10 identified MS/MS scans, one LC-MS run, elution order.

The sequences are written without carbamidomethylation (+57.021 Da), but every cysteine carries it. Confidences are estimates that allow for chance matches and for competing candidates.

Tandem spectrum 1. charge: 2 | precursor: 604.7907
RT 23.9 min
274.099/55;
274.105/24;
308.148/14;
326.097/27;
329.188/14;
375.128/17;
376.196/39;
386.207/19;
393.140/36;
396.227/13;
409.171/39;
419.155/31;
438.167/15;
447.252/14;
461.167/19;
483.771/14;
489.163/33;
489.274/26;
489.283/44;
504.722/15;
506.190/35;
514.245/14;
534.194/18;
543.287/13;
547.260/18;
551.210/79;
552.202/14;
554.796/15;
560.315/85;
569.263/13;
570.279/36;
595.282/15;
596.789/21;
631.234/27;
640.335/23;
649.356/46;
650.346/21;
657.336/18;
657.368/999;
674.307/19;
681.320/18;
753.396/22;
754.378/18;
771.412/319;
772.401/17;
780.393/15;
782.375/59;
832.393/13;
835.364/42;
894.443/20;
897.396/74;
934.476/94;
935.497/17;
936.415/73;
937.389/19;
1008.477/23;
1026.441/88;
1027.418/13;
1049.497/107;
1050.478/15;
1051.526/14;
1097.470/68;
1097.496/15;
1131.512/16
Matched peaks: y4 (447.252); y6 (649.356); y7 (780.393); y8 (894.443); y9 (1008.477)
Best match: SLNNMTTVNSK
P(correct): 0.90
PTMs: none | Molecular formula: C48H85N15O19S | Share of listed intensity explained: 4% | Protein: ATP-dependent endonuclease (NEF87_004852, A0ABY6I0B8) | Precursor neutral mass: 1207.567 Da

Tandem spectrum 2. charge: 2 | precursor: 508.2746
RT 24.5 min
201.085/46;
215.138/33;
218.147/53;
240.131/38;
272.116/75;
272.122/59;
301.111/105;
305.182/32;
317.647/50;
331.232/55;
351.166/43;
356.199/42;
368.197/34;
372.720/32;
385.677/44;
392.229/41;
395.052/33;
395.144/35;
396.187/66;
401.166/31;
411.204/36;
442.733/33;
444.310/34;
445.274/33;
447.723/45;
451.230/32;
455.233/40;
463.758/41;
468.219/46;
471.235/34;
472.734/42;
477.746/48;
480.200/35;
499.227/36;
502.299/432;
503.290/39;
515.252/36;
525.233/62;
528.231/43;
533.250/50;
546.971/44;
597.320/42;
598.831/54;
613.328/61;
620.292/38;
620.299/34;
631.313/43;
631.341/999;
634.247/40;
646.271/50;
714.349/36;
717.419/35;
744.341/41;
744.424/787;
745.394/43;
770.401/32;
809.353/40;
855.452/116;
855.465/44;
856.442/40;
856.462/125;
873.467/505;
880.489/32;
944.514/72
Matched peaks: y2 (218.147); y3 (331.232); y4 (445.274); y5 (502.299); y6 (631.341); y7 (744.424); y7^2+ (372.720); y8 (873.467); y9 (944.514); b3 (272.122); y6-H2O (613.328); y8-H2O (855.452); y8-NH3 (856.442); y9-H2O^2+ (463.758); internal AE (201.085); y8-H2O 13C (856.462)
Best match: AAEIEGNLAK
P(correct): 0.99
PTMs: none | Molecular formula: C43H74N12O16 | Share of listed intensity explained: 63% | Protein: Chromosome partition protein Smc (NEF87_004941, A0ABY6HYP9) | Precursor neutral mass: 1014.535 Da

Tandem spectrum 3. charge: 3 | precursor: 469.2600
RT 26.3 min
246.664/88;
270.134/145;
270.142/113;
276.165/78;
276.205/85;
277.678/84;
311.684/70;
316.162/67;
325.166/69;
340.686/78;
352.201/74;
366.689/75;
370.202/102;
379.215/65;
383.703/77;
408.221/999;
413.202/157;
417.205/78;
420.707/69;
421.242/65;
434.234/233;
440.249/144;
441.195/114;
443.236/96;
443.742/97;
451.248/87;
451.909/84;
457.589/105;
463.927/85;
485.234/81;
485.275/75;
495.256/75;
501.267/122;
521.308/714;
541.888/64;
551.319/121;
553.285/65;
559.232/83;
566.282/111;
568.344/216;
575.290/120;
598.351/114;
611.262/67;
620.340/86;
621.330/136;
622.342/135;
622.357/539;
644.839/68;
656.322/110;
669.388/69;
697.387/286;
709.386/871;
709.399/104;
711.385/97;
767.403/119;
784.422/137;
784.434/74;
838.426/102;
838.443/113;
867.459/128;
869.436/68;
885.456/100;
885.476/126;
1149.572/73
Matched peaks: y4 (408.221); y5 (521.308); y6 (622.357); y6^2+ (311.684); y7 (709.386); y8 (838.426); y11 (1149.572); y11^2+ (575.290); b5 (568.344); b6 (697.387); b7 (784.422); b8 (885.476); b8^2+ (443.236); y11-H2O^2+ (566.282); b5-NH3 (551.319); b5-NH3^2+ (276.165); b6-NH3^2+ (340.686); b7-NH3 (767.403); b7-H2O^2+ (383.703); b8-H2O (867.459); b8-H2O^2+ (434.234); b12-H2O^2+ (621.330); a6 (669.388); internal KPVD (440.249); internal PVDE (441.195); b8^2+ 13C (443.742)
Best match: KKPVDESTLGFGK
P(correct): 0.99
PTMs: none | Molecular formula: C63H104N16O20 | Share of listed intensity explained: 63% | Protein: Branched-chain-amino-acid aminotransferase (NEF87_001448, A0ABY6HNS4) | Precursor neutral mass: 1404.758 Da

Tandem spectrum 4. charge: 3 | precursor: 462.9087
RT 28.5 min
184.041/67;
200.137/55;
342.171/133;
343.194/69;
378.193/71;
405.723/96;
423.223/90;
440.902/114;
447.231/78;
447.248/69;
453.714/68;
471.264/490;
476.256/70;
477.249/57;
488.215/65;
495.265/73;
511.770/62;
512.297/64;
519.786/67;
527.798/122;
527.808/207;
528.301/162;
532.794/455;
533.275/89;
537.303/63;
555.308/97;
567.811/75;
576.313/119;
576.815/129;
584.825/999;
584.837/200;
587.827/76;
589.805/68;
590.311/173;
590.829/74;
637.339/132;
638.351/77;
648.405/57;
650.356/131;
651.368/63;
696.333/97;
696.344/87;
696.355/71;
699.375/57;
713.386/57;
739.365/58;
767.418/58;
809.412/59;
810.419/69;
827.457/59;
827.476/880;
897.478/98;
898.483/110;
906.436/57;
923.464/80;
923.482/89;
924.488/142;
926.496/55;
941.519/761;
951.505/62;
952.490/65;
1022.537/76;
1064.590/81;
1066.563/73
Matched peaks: y7 (827.476); y8 (941.519); y8^2+ (471.264); y9^2+ (527.808); y10^2+ (584.825); y11^2+ (650.356); y3-NH3 (343.194); y7-NH3^2+ (405.723); y8-NH3 (924.488); y10-NH3^2+ (576.313); y10-NH3^2+ 13C (576.815)
Best match: SMNINPDRVNVK
P(correct): 0.90
PTMs: none | Molecular formula: C57H99N19O19S | Share of listed intensity explained: 46% | Protein: 3-ketoacyl-CoA thiolase (NEF87_001314, A0ABY6HRC0) | Precursor neutral mass: 1385.704 Da

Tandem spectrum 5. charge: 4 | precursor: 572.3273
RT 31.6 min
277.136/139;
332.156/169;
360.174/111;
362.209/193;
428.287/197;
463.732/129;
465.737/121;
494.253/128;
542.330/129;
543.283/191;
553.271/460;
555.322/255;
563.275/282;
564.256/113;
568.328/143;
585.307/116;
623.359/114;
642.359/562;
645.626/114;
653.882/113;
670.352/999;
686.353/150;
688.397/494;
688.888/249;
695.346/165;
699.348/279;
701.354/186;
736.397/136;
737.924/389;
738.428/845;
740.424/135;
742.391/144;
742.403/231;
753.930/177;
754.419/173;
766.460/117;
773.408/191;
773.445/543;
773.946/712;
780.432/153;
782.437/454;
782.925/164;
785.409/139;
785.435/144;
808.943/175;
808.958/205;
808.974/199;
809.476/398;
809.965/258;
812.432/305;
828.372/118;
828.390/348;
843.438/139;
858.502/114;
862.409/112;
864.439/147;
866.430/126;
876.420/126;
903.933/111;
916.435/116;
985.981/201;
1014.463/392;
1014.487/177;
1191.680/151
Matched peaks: y5 (555.322); y7^2+ (362.209); y8 (780.432); y13^2+ (688.397); y14^2+ (737.924); y15^2+ (773.445); y16^2+ (808.958); y17^2+ (858.502); b6 (670.352); b8 (812.432); b14^2+ (753.930); b15^2+ (782.437); b5-H2O (553.271); b5-H2O^2+ (277.136); a6 (642.359); y15^2+ 13C (773.946)
Best match: RETPSVAAVIRPTQGPAVATHK
P(correct): 0.90
PTMs: none | Molecular formula: C99H168N32O30 | Share of listed intensity explained: 41% | Protein: ATP citrate synthase (NEF87_000072, A0ABY6HJT3) | Precursor neutral mass: 2285.280 Da

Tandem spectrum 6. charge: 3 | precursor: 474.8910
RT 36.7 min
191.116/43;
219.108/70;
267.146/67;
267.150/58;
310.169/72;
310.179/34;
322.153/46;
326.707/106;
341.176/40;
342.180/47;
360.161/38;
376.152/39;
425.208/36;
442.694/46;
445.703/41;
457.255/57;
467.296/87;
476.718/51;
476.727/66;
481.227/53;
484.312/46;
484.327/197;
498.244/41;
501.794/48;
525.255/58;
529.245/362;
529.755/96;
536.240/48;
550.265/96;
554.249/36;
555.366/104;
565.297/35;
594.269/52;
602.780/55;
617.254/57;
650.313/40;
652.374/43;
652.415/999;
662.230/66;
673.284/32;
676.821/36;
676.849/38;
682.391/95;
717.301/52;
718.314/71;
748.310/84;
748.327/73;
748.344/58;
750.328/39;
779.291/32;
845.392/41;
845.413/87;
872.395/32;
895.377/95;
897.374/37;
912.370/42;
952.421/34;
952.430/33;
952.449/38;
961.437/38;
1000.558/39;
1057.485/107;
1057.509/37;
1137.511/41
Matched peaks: y2 (310.179); y3 (425.208); y4 (554.249); y5 (717.301); y6 (845.413); y8 (1057.485); y8^2+ (529.245); y9^2+ (602.780); y4-H2O (536.240); y9-NH3^2+ (594.269); a2 (191.116)
Best match: AFFPDKYEDYK
P(correct): 0.99
PTMs: none | Molecular formula: C69H91N13O20 | Share of listed intensity explained: 19% | Protein: Enolase (eno, A0ABY6HQ76) | Precursor neutral mass: 1421.651 Da

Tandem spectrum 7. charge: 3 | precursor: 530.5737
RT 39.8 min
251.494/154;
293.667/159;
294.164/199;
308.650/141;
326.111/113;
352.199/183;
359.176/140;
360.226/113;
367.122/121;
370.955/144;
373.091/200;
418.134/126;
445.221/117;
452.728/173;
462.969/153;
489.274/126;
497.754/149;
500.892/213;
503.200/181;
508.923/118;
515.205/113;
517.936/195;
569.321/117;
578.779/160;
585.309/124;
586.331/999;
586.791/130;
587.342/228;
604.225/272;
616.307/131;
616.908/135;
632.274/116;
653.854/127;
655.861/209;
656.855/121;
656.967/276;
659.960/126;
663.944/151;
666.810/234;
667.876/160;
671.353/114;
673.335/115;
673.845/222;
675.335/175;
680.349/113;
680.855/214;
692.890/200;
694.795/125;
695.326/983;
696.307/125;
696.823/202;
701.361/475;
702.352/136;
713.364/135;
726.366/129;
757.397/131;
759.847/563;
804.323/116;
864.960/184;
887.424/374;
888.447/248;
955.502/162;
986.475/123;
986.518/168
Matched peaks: y4 (489.274); y5 (586.331); y5^2+ (293.667); y6 (701.361); y7 (887.424); y8 (986.518); y9^2+ (586.791); y10^2+ (666.810); y11^2+ (695.326); y12^2+ (759.847); b4 (418.134); b5 (604.225)
Best match: AEGCWVWDPEGRK
P(correct): 0.99
PTMs: only the fixed ones | Molecular formula: C70H100N20O21S | Share of listed intensity explained: 36% | Protein: ornithine aminotransferase (NEF87_004673, A0ABY6HXY3) | Precursor neutral mass: 1588.699 Da

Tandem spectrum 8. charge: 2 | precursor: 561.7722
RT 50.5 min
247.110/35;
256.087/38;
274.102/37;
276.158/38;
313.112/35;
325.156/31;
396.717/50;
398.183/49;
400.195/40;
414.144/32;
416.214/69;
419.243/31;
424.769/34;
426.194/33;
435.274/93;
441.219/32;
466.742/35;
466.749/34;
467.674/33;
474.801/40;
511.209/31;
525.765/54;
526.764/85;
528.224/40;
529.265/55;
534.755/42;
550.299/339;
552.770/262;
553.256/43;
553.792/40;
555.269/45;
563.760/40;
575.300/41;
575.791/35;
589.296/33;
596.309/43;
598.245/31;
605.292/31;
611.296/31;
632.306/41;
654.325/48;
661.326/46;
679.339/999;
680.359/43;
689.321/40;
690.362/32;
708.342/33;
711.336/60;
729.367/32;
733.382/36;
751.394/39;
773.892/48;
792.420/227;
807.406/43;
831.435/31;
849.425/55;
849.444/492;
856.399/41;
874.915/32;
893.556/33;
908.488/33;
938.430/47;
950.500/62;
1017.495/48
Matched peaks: y3 (435.274); y4 (550.299); y5 (679.339); y6 (792.420); y6^2+ (396.717); y7 (849.444); y8 (950.500); b3 (274.102); y5-H2O (661.326); y7-H2O (831.435); y7-H2O^2+ (416.214); y8-H2O^2+ (466.742); b4-H2O (313.112); b5-H2O (426.194); prec-H2O^2+ (552.770); prec-NH3^2+ (553.256)
Best match: DGTGIEDLFR
P(correct): 0.99
PTMs: none | Molecular formula: C48H75N13O18 | Share of listed intensity explained: 60% | Protein: GTP-binding protein (NEF87_003528, A0ABY6HUQ5) | Precursor neutral mass: 1121.530 Da

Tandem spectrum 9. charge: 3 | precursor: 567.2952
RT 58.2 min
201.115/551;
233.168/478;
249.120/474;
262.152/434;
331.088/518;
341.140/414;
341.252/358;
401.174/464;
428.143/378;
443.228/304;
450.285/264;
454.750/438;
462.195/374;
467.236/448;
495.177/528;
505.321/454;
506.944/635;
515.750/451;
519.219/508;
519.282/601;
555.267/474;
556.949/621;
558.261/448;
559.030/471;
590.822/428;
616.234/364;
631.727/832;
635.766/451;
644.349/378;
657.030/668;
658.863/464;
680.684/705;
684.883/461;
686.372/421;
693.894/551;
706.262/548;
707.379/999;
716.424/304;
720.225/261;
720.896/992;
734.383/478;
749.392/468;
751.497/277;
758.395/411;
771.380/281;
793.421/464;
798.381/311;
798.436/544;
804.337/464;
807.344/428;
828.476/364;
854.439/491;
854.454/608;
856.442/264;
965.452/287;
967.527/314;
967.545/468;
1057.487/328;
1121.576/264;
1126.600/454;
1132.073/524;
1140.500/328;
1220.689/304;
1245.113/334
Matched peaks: y3 (450.285); y5 (707.379); y6 (854.454); y7 (967.527); y13^2+ (793.421); b4 (462.195); y10-H2O (1220.689); y12-NH3^2+ (749.392); b5-NH3 (558.261)
Best match: NAEFIGTLFEQFRK
P(correct): 0.90
PTMs: none | Molecular formula: C79H118N20O22 | Share of listed intensity explained: 14% | Protein: ABC transporter ATP-binding protein (NEF87_000986, A0ABY6HQ73) | Precursor neutral mass: 1698.864 Da

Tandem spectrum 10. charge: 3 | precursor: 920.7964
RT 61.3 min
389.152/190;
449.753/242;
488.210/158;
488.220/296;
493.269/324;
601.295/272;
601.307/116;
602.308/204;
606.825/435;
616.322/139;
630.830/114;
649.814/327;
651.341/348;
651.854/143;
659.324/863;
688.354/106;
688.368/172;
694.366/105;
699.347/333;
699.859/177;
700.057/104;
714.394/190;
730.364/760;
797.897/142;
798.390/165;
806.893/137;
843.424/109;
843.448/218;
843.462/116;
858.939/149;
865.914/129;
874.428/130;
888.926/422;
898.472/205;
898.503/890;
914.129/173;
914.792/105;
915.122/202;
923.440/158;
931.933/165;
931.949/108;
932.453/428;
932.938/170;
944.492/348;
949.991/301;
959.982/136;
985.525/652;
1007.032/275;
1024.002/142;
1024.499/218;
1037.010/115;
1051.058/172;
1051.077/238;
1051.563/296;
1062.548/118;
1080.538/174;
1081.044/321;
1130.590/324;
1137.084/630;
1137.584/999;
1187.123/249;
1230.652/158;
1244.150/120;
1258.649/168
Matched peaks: y6 (688.368); y8 (898.503); y8^2+ (449.753); y9 (985.525); y9^2+ (493.269); y18^2+ (1024.002); y19^2+ (1080.538); y20^2+ (1137.084); b3 (389.152); b4 (488.220); b5 (601.307); b6 (714.394); b7 (843.424); b11^2+ (649.814); b12^2+ (699.347); b14^2+ (806.893); b16^2+ (931.933); b18^2+ (1037.010); y10-H2O (1130.590); y11-H2O (1258.649); b14-H2O^2+ (797.897); b14-NH3^2+ (798.390); b16-NH3^2+ (923.440); prec-H2O^3+ (914.792); prec-NH3^3+ (915.122); y18^2+ 13C (1024.499); y19^2+ 13C (1081.044); y20^2+ 13C (1137.584)
Best match: CDLVLIEGNHFVSQYSPIGLDDLR
P(correct): 0.90
PTMs: only the fixed ones | Molecular formula: C122H190N32O39S | Share of listed intensity explained: 48% | Protein: DRTGG domain-containing protein (NEF87_001704, A0ABY6HSH7) | Precursor neutral mass: 2759.367 Da

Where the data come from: Derived from Candidatus Lokiarchaeum ossiferum. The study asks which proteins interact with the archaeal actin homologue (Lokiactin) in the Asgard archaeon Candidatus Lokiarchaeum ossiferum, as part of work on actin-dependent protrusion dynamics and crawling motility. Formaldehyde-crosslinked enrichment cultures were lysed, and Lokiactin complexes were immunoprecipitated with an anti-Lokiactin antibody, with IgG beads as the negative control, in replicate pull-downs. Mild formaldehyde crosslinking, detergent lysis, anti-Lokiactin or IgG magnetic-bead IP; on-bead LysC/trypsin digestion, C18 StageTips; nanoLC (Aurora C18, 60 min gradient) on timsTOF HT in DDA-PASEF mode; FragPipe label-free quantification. The sample: material: formaldehyde-crosslinked cell lysate; treatment: IgG beads (control); extract: immunoprecipitation, on-bead digest. Protease for the digest: trypsin. The instrument was timsTOF HT.